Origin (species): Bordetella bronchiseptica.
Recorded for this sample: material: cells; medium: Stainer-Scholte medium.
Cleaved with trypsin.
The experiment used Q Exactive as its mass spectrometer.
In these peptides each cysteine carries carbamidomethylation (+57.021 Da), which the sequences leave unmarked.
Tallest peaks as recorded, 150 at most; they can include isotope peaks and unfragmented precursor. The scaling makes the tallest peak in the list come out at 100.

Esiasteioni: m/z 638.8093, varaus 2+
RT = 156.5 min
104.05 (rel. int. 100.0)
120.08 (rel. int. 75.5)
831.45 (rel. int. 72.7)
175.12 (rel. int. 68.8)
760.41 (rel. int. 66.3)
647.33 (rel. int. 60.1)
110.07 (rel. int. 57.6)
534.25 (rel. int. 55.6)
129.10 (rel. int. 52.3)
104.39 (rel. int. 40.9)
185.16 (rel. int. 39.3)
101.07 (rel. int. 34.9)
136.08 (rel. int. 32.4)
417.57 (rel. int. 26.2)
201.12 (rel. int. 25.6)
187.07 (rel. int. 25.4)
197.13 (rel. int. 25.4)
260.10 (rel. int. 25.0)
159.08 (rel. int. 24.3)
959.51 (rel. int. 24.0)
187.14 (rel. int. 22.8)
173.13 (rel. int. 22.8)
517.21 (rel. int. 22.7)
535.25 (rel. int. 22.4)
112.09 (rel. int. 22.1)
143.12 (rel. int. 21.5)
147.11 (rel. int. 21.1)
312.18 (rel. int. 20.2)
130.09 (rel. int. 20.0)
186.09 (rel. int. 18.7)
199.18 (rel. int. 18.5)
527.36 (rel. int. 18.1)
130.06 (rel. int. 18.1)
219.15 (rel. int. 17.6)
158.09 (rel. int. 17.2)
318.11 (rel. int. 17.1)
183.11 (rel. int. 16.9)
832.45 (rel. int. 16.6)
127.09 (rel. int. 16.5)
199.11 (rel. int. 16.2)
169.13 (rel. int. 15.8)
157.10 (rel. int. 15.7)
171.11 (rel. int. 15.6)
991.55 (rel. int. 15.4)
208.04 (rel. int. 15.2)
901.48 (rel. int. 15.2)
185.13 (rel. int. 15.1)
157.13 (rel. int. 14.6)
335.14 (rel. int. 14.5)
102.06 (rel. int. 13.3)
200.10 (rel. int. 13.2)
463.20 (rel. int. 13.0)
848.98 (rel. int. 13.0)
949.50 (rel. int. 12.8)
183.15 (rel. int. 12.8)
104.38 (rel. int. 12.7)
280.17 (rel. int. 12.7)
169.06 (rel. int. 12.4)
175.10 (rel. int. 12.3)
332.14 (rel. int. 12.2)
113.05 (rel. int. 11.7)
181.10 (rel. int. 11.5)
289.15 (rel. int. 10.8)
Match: DAMQAILAQCR (0.99)
Elemental formula: C51H89N17O17S2
Error: -1.8 ppm
Share of listed intensity explained: 40%
Bond coverage: 8 of 10
Species: Bordetella bronchiseptica
Neutral mass: 1275.604 Da
Annotated peaks: {"175.12": "y1+", "463.20": "y3+", "534.25": "y4+", "647.33": "y5+", "760.41": "y6+", "831.45": "y7+", "959.51": "y8+", "187.07": "b2+", "318.11": "b3+", "517.21": "b5+", "158.09": "y1-NH3+", "169.06": "b2-H2O+", "159.08": "a2+", "101.07": "Q immonium", "104.05": "M immonium", "112.09": "R-NH3 immonium", "832.45": "y7+ iso1"}